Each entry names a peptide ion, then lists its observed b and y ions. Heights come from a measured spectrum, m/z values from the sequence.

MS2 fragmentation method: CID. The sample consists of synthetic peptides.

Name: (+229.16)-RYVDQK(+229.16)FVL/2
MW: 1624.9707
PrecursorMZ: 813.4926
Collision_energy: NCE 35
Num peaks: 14
386.271 3 b1
549.335 1 b2
620.861 1 y8^2
624.877 5 b6^2
648.403 3 b3
698.411 31 b7^2
735.497 8 y4
747.945 30 b8^2
763.430 100 b4
863.555 64 y5
891.489 1 b5
978.582 3 y6
1077.651 1 y7
1240.714 6 y8

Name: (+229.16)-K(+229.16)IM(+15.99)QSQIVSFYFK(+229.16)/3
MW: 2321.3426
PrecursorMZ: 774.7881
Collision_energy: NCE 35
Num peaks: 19
376.276 18 y1
488.307 4 b4^2
523.344 46 y2
531.823 7 b5^2
587.428 11 b1
595.852 64 b6^2
652.394 100 b7^2
686.407 57 y3
701.928 71 b8^2
745.444 50 b9^2
818.978 14 b10^2
833.476 36 y4
868.468 14 y12^2
900.510 32 b11^2
920.508 79 y5
974.044 7 b12^2
1019.576 46 y6
1132.660 11 y7
1260.719 4 y8

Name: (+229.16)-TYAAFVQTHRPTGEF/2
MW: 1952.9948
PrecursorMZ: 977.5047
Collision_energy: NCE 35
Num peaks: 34
331.218 11 b1
422.209 2 y7^2
472.733 3 y8^2
494.281 24 b2
536.762 1 y9^2
550.251 15 y5
565.318 34 b3
586.296 10 y10^2
624.832 3 b9^2
636.355 35 b4
659.831 3 y11^2
695.349 8 y12^2
702.883 30 b10^2
706.352 17 y6
730.868 4 y13^2
751.409 3 b11^2
783.424 46 b5
801.933 9 b12^2
812.399 45 y14^2
830.444 51 b13^2
843.411 24 y7
882.492 42 b6
894.965 100 b14^2
944.458 34 y8
1010.551 25 b7
1072.517 32 y9
1111.599 15 b8
1171.585 28 y10
1248.657 9 b9
1318.654 33 y11
1389.691 32 y12
1404.759 18 b10
1460.728 21 y13
1623.791 18 y14

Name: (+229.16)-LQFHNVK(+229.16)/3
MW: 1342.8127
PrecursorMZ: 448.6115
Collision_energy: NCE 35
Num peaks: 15
295.197 1 y3^2
343.254 3 b1
363.727 18 y4^2
376.276 72 y1
378.224 66 b4^2
435.245 100 b5^2
437.261 14 y5^2
471.313 25 b2
475.344 48 y2
484.779 33 b6^2
501.290 1 y6^2
589.387 79 y3
618.381 56 b3
726.446 2 y4
755.440 7 b4

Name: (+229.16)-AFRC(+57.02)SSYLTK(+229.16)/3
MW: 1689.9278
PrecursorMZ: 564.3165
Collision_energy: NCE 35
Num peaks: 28
188.642 1 y1^2
295.707 1 y3^2
301.207 8 b1
302.692 21 b3^2
376.276 35 y1
377.239 4 y4^2
382.707 4 b4^2
420.755 3 y5^2
426.223 6 b5^2
448.276 14 b2
469.739 17 b6^2
477.323 100 y2
544.286 5 y7^2
551.271 43 b7^2
590.407 51 y3
604.377 3 b3
607.813 38 b8^2
622.337 5 y8^2
658.337 16 b9^2
695.871 9 y9^2
753.471 30 y4
840.503 10 y5
927.535 12 y6
938.472 3 b6
1087.566 6 y7
1101.535 3 b7
1214.619 4 b8
1315.667 1 b9

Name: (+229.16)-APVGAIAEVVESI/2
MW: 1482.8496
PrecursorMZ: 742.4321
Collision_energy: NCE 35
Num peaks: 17
301.207 31 b1
348.177 9 y3
447.245 16 y4
497.328 16 b3
546.313 16 y5
554.350 6 b4
625.387 53 b5
675.356 9 y6
746.393 9 y7
809.508 25 b7
859.477 6 y8
938.551 69 b8
987.536 9 y10
1037.619 100 b9
1136.688 59 b10
1183.657 37 y12
1265.730 6 b11

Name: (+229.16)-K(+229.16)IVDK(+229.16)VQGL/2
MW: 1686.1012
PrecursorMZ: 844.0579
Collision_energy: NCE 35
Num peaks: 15
457.807 1 b4^2
587.428 21 b1
636.436 37 b5^2
685.971 54 b6^2
700.512 12 b2
750.000 84 b7^2
773.508 89 y5
778.511 31 b8^2
799.581 14 b3
888.535 11 y6
914.608 100 b4
987.604 11 y7
1100.688 17 y8
1271.865 2 b5
1370.934 1 b6

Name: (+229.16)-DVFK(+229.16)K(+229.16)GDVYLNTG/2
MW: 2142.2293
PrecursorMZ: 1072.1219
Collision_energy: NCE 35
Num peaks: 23
345.197 8 b1
444.266 2 b2
567.277 7 y5
591.334 2 b3
681.939 3 b6^2
739.453 100 b7^2
776.959 1 y10^2
788.987 19 b8^2
850.493 2 y11^2
870.519 39 b9^2
900.027 24 y12^2
927.061 27 b10^2
948.592 5 b4
984.082 27 b11^2
1034.606 10 b12^2
1195.652 4 y9
1305.850 3 b5
1477.898 6 b7
1552.910 2 y10
1576.967 2 b8
1699.978 1 y11
1740.030 1 b9
1799.047 2 y12

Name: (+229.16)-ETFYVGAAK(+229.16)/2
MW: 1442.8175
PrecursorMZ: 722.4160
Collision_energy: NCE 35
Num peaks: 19
359.213 27 b1
376.276 29 y1
419.255 1 y6^2
447.313 24 y2
460.260 28 b2
492.789 1 y7^2
518.350 14 y3
543.313 2 y8^2
575.371 100 y4
607.329 48 b3
674.440 72 y5
770.392 74 b4
837.503 46 y6
869.461 52 b5
926.482 16 b6
984.572 22 y7
997.519 19 b7
1068.556 19 b8
1085.619 39 y8

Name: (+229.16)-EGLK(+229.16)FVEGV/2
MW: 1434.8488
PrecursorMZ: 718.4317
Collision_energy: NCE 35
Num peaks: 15
359.213 5 b1
416.234 2 b2
443.792 11 b4^2
517.326 25 b5^2
529.318 3 b3
566.860 45 b6^2
631.381 100 b7^2
659.892 26 b8^2
886.576 2 b4
907.545 4 y6
1020.629 2 y7
1033.645 2 b5
1077.651 11 y8
1132.713 2 b6
1261.756 2 b7

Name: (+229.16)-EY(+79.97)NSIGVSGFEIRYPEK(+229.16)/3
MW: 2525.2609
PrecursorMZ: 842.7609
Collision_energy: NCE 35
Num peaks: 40
253.163 1 y2^2
301.689 4 y3^2
359.213 12 b1
376.276 48 y1
461.271 8 y5^2
505.318 9 y2
517.813 100 y6^2
582.335 9 y7^2
602.371 73 y3
655.869 10 y8^2
684.380 33 y9^2
716.285 18 b3
727.896 56 y10^2
765.434 51 y4
777.430 30 y11^2
803.317 58 b4
805.941 54 y12^2
862.483 27 y13^2
881.424 38 b13^2
905.999 13 y14^2
916.401 14 b5
921.536 7 y5
963.020 36 y15^2
973.423 18 b6
1011.482 4 b15^2
1034.620 7 y6
1072.491 35 b7
1076.004 31 b16^2
1084.535 19 y16^2
1159.523 7 b8
1163.662 3 y7
1216.545 2 b9
1310.731 7 y8
1363.613 5 b10
1367.752 3 y9
1454.784 10 y10
1492.656 16 b11
1553.853 1 y11
1605.740 3 b12
1610.874 2 y12

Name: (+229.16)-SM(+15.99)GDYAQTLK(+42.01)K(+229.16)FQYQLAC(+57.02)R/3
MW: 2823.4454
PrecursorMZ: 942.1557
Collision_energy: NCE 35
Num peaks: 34
317.202 3 b1
335.150 2 y2
406.187 4 y3
519.271 7 y4
636.286 19 b4
647.329 7 y5
691.845 2 b10^2
721.892 14 y9^2
799.349 6 b5
806.945 10 y10^2
810.393 16 y6
863.487 11 y11^2
870.386 19 b6
914.011 19 y12^2
978.040 4 y13^2
998.445 6 b7
1008.037 17 b13^2
1013.559 4 y14^2
1085.520 14 y8
1089.569 8 b14^2
1095.091 100 y15^2
1099.493 3 b8
1152.604 6 y16^2
1153.598 15 b15^2
1181.115 14 y17^2
1210.140 21 b16^2
1212.577 3 b9
1245.659 8 b17^2
1254.632 4 y18^2
1325.674 8 b18^2
1382.682 3 b10
1442.778 6 y9
1612.883 6 y10
1725.967 5 y11

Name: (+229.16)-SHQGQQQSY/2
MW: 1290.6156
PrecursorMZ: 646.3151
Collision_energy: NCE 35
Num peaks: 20
269.113 3 y2
317.202 3 b1
320.174 1 b4^2
384.204 4 b5^2
397.172 4 y3
448.233 30 b6^2
454.261 22 b2
488.218 1 y8^2
512.262 100 b7^2
525.230 10 y4
555.778 79 b8^2
582.320 22 b3
639.341 9 b4
710.310 4 y6
767.400 19 b5
838.369 8 y7
895.458 22 b6
975.428 1 y8
1023.517 2 b7
1110.549 6 b8